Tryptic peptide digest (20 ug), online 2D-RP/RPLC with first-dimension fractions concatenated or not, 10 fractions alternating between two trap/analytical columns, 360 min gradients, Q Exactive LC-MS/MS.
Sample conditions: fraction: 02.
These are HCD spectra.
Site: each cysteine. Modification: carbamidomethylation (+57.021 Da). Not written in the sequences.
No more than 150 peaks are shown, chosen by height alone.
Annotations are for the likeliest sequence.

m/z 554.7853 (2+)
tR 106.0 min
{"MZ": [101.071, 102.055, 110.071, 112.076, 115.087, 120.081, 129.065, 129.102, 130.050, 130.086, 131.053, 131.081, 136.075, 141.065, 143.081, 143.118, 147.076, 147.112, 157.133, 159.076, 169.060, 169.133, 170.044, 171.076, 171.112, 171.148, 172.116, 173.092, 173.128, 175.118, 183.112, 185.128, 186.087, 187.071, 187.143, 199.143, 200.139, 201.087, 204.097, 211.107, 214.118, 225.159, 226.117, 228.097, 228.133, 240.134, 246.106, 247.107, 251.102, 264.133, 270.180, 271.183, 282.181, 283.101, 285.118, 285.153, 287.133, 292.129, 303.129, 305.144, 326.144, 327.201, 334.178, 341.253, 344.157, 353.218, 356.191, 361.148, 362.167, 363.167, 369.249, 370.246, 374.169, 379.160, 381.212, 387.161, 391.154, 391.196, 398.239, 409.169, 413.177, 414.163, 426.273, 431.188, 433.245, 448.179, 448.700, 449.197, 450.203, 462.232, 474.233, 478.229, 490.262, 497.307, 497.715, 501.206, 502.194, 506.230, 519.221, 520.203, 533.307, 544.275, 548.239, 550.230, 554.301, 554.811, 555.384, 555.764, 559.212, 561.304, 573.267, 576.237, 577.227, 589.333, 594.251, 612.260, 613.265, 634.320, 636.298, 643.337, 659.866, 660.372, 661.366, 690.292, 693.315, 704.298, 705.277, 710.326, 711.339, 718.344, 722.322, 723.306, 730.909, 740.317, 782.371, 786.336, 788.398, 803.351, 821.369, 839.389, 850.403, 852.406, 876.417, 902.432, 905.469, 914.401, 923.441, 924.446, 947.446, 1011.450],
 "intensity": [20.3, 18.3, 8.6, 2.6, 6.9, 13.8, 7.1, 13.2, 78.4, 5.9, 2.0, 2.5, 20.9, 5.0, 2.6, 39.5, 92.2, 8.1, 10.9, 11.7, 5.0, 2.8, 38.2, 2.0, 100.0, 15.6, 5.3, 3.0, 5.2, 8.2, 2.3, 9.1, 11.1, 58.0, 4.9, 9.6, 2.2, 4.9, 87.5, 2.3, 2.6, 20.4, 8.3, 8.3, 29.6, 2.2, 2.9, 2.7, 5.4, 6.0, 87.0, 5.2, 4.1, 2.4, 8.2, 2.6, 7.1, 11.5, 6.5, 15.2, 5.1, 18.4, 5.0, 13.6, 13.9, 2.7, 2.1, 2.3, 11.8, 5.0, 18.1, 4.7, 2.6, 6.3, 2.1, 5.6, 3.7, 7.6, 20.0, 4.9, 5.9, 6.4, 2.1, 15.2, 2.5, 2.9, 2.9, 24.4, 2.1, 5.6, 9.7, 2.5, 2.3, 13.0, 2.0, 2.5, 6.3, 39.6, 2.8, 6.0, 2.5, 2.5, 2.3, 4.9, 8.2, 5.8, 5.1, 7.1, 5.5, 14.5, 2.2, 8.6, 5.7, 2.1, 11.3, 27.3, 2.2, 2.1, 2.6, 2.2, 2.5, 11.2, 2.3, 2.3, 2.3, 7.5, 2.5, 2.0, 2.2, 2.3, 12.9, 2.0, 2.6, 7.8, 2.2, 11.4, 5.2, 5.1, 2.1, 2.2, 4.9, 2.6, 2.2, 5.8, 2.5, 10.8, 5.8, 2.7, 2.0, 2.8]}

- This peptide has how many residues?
  11 residues long.

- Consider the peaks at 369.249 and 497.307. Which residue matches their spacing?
  Gap 128.058: glutamine (Q), residue mass 128.059.

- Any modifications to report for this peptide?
  Nope.

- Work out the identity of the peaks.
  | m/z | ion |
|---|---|
| 147.076 | y1 +Q |
| 204.097 | y2 +G |
| 305.144 | y3 +T |
| 362.167 | y4 +G |
| 449.197 | y5 +S |
| 612.260 | y6 +Y |
| 740.317 | y7 +Q |
| 839.389 | y8 +V |
| 171.112 | b2 +VA |
| 270.180 | b3 +V |
| 369.249 | b4 +V |
| 497.307 | b5 +Q |
| 660.372 | b6 +Y |
| 905.469 | b9 +SGT |
| 129.065 | y1-H2O |
| 130.050 | y1-NH3 |
| 186.087 | y2-H2O |
| 187.071 | y2-NH3 |
| 287.133 | y3-H2O |
| 344.157 | y4-H2O |
| 431.188 | y5-H2O |
| 594.251 | y6-H2O |
| 821.369 | y8-H2O |
| 643.337 | b6-NH3 |
| 143.118 | a2 |
| 341.253 | a4 |
| 131.081 | int. GT-CO |
| 141.065 | int. GT-H2O |
| 159.076 | int. GT |
| 171.148 | int. VV-CO |
| 199.143 | int. VV |
| 200.139 | int. VQ-CO |
| 228.097 | int. SGT-H2O |
| 228.133 | int. VQ |
| 246.106 | int. SGT |
| 251.102 | int. YS |
| 264.133 | int. QY-CO |
| 292.129 | int. QY |
| 303.129 | int. SGTG |
| 327.201 | int. VVQ |
| 361.148 | int. QYS-H2O |
| 379.160 | int. QYS |
| 391.196 | int. VQY |
| 398.239 | int. AVVQ |
| 409.169 | int. YSGT |
| 478.229 | int. VQYS |
| 490.262 | int. VVQY |
| 101.071 | imm(Q) |
| 136.075 | imm(Y) |
| 131.053 | y1-NH3 13C |
| 172.116 | b2 13C |
| 271.183 | b3 13C |
| 363.167 | y4 13C |
| 450.203 | y5 13C |
| 613.265 | y6 13C |

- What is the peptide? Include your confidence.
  {"VAVVQYSGTGQ": 0.99}

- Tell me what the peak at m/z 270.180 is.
  Peak at m/z 270.180, assigned b3: the first 3 residues (VAV), charge 1+.

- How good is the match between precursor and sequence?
  Since the calculated m/z is 554.7853, the error works out to 0.0 ppm.

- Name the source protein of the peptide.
  Collagen alpha-1(VI) chain (COL6A1, P12109), residues 873 to 883.

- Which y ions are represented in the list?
  y1, y2, y3, y4, y5, y6, y7 and y8.